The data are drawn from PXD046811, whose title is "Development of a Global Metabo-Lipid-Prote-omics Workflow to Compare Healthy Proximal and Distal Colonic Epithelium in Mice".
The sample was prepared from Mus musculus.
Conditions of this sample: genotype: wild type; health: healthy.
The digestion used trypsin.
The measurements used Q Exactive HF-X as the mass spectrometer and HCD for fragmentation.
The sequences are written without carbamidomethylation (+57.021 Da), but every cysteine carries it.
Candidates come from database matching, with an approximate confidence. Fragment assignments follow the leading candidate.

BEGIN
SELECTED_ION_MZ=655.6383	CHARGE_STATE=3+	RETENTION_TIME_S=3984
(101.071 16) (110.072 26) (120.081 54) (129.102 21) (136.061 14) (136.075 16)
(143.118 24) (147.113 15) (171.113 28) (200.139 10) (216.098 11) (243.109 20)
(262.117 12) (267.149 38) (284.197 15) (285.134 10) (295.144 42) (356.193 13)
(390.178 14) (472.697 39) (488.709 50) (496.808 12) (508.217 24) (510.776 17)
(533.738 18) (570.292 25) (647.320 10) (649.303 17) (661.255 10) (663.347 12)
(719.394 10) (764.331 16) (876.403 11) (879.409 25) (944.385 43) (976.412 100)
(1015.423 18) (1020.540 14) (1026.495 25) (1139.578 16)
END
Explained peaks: 649.303 [y5]; 764.331 [y6 +D]; 976.412 [y8 +PN[Deamidated]]; 488.709 [y8²⁺]; 262.117 [b2 +FN]; 390.178 [b3 +Q]; 876.403 [b7]; 356.193 [int. LNQ]; 101.071 [immonium Q]; 110.072 [immonium H]; 120.081 [immonium F]; 136.075 [immonium Y]
Proposed peptide: FNQMLNQIPN[Deamidated]DYHSSR, probability 85%
Intensity explained: 38%; Bonds covered: 6 of 15; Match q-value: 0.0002; Taxon: Mus musculus; Order not fixed by the main ion series: F1-N2, M4-Q7, P9-N10, Y12-R16